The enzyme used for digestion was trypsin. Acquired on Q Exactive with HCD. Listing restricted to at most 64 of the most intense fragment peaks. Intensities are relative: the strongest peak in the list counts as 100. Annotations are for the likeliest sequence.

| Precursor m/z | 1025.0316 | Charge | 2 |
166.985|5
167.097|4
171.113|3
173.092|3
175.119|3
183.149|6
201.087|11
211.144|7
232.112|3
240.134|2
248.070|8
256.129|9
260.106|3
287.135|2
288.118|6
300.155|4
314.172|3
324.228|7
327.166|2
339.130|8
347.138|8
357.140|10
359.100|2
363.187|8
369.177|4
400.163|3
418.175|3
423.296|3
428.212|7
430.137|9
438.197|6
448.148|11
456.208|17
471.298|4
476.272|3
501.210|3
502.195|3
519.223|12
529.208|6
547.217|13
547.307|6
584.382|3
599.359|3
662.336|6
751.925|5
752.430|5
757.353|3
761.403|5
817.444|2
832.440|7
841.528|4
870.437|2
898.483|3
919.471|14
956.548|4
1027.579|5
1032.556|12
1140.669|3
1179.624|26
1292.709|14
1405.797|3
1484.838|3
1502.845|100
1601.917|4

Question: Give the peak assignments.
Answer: 171.11 [AV internal], 173.09 [a2+], 183.15 [PI-CO internal], 201.09 [b2+], 211.14 [PI internal], 232.11 [C[Carbamidomethyl]V-CO internal], 248.07 [SC[Carbamidomethyl] internal], 260.11 [C[Carbamidomethyl]V internal], 288.12 [b3+], 300.16 [DAI internal], 324.23 [PII internal], 347.14 [SC[Carbamidomethyl]V internal], 363.19 [y3+], 423.30 [VPII internal], 430.14 [b4-H2O+], 448.15 [b4+], 471.30 [PIIF internal], 476.27 [y4+], 519.22 [a5+], 529.21 [b5-H2O+], 547.22 [b5+], 547.31 [y5+], 584.38 [PIIFL internal], 662.34 [y6+], 751.93 [y14++], 752.43 [y14++ M+1], 757.35 [b7+], 761.40 [y7+], 832.44 [y8+], 870.44 [b8+], 919.47 [y9+], 1032.56 [y10+], 1179.62 [y11+], 1292.71 [y12+], 1405.80 [y13+], 1484.84 [y14-H2O+], 1502.85 [y14+], 1601.92 [y15+]

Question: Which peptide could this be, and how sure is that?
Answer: AESC[Carbamidomethyl]VPIIFLSAVDAISEK (99%)

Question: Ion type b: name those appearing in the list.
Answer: b2, b3, b4, b5, b7 and b8.

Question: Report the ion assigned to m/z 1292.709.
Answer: The signal at m/z 1292.709 is annotated y12+: the last 12 residues (IFLSAVDAISEK), charge 1+.

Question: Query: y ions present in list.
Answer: y3, y4, y5, y6, y7, y8, y9, y10, y11, y12, y13, y14 and y15.